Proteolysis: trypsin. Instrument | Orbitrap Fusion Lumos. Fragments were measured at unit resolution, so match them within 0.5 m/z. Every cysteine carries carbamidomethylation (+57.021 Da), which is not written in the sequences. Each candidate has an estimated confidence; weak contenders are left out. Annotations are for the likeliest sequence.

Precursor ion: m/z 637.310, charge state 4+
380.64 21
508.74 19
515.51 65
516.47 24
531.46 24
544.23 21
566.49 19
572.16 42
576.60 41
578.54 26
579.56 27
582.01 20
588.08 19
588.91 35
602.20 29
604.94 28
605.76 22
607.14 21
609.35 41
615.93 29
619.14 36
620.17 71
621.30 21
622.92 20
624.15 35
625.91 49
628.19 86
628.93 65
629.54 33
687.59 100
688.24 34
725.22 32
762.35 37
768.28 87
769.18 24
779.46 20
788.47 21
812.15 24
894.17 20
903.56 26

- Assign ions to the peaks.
  y5 602.20 | y11(2+) 582.01 | y16(2+) 812.15 | y19(3+) +EGG 622.92 | b12(2+) 578.54 | b18(2+) 894.17 | y4 or y10(2+) 531.46 | y21(3+) or y13-18(2+) 687.59 | y14(2+) or y22(3+) 725.22 | y15(2+) or y23(3+) 768.28

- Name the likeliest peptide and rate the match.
  LMELHGEGGSSGKTTGDETGAKVER (confident, 99%)